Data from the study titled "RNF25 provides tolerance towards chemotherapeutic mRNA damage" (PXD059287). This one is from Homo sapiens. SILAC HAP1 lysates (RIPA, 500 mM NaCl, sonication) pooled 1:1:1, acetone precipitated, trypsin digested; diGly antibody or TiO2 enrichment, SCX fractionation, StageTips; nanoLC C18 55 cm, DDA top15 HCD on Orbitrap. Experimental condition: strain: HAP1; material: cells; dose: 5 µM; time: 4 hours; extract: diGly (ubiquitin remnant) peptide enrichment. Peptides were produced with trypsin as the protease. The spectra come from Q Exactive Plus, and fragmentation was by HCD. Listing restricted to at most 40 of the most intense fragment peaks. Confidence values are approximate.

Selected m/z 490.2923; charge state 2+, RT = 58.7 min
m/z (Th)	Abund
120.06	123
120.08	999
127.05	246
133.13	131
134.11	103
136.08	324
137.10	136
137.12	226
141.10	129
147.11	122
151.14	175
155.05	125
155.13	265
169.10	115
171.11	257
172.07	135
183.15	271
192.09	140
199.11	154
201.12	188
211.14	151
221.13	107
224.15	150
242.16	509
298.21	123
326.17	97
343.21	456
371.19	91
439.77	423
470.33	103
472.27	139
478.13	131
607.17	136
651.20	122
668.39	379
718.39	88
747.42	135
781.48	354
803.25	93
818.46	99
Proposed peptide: TPLDLAAFK(+4.03)
Confidence in the match: 0.99
Elemental formula: C46H70[2H]4N10O13
Theoretical neutral mass: 978.5688 Da
Precursor error: +1.3 ppm
Bond coverage: 5 of 8
Neutral mass: 978.570 Da
Order not fixed by the main ion series: D4-A7
Peak labels: 120.08: immonium F | 133.13: y1-H2O | 134.11: y1-NH3 | 151.14: y1 | 171.11: a2 | 199.11: b2 | 298.21: y2 | 326.17: internal-PLD | 439.77: y8++ | 668.39: y6 | 781.48: y7